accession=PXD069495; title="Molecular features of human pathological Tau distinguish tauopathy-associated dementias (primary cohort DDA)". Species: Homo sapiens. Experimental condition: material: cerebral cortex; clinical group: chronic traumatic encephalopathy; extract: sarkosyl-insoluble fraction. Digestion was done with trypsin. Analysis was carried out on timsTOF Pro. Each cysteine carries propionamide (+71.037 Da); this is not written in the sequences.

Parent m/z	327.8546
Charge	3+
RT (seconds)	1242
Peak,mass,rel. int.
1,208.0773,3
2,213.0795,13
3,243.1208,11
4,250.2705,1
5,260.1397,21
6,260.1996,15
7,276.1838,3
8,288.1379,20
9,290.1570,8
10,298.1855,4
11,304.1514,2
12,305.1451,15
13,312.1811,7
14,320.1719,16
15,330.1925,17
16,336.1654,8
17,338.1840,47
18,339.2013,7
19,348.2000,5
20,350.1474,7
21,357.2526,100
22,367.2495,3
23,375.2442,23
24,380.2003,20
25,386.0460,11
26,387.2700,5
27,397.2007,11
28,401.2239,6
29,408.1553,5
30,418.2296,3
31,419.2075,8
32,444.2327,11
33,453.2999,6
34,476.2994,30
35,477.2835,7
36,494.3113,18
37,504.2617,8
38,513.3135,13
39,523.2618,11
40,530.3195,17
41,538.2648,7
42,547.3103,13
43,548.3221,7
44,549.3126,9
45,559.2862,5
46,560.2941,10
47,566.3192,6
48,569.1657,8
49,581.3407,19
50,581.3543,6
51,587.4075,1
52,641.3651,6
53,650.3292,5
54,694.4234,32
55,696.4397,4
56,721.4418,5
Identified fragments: y3+ at 357.2526, LSH internal at 338.1840, y6+ at 694.4234, y4-H2O+ at 476.2994, a2+ at 260.1397, b2+ at 288.1379, y5+ at 581.3407, y4+ at 494.3113, LSH-H2O internal at 320.1719, y2+ at 260.1996, y6-NH3++ at 339.2013, y4-NH3+ at 477.2835, b3+ at 401.2239, b7++ at 418.2296, b5-H2O++ at 304.1514
Proposed peptides:
- CILSHPIK	99%
Mods: only the fixed ones
Precursor error: -5.8 ppm
Matched intensity: 50%
Backbone bonds with an ion: 6 of 7
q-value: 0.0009
Termini: one end was not made by the enzyme